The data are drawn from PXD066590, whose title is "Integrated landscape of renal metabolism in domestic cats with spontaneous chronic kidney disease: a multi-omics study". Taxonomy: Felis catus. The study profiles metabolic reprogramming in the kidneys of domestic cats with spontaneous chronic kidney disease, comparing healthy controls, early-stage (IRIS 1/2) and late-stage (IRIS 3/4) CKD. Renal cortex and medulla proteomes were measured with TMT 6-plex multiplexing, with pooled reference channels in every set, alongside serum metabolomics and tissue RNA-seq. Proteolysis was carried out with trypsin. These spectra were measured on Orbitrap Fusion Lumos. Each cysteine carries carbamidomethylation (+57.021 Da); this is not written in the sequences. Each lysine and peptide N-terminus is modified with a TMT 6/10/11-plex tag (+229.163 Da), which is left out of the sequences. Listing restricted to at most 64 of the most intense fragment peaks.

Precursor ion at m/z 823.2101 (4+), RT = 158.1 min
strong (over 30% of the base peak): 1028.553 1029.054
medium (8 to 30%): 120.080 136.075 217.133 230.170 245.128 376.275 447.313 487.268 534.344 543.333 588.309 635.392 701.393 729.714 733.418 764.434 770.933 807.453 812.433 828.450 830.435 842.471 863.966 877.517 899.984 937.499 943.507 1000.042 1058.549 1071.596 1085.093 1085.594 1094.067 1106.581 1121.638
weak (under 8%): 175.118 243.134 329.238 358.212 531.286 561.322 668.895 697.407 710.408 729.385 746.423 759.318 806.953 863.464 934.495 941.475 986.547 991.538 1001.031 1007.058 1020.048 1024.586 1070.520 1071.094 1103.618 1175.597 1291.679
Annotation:
| m/z | ion |
|---|---|
| 1029.054 | b15++ isotope |
| 1028.553 | b15++ |
| 943.507 | b13++ |
| 1085.594 | b16++ isotope |
| 899.984 | b12++ |
| 635.392 | y4 |
| 764.434 | y5 |
| 534.344 | y3 |
| 447.313 | y2 |
| 376.275 | y1 |
| 245.128 | int PF |
| 1121.638 | y8 |
| 217.133 | int PF-CO |
| 543.333 | b3 |
| 1085.093 | b16++ |
| 230.170 | cleaved tag |
| 120.080 | immonium F |
| 1000.042 | b14++ |
| 733.418 | b9++ |
| 877.517 | y6 |
| 136.075 | immonium Y |
| 842.471 | b11++ |
| 807.453 | b10++ isotope |
| 806.953 | b10++ |
| 329.238 | b1 |
| 934.495 | b13-H2O++ |
| 668.895 | b8++ |
| 358.212 | int IPF |
| 1024.586 | y7 |
| 1020.048 | b15-NH3++ |
| 243.134 | int LE |
| 1103.618 | y8-H2O |
| 561.322 | y8++ |
Assignment: VVDYTTAKEFADSLGIPFLETSAK
Conf.: 0.99
Not ruled out: none in contention
Mods: only the fixed ones
Elemental formula: C143[13C]12H244N29[15N]3O45
Mass error: +0.3 ppm
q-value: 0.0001
Protein match: small monomeric GTPase (RAB1A, A0ABI7ZMN3)
Protein positions: 175-198
Taxon: Felis catus
Neutral mass: 3288.811 Da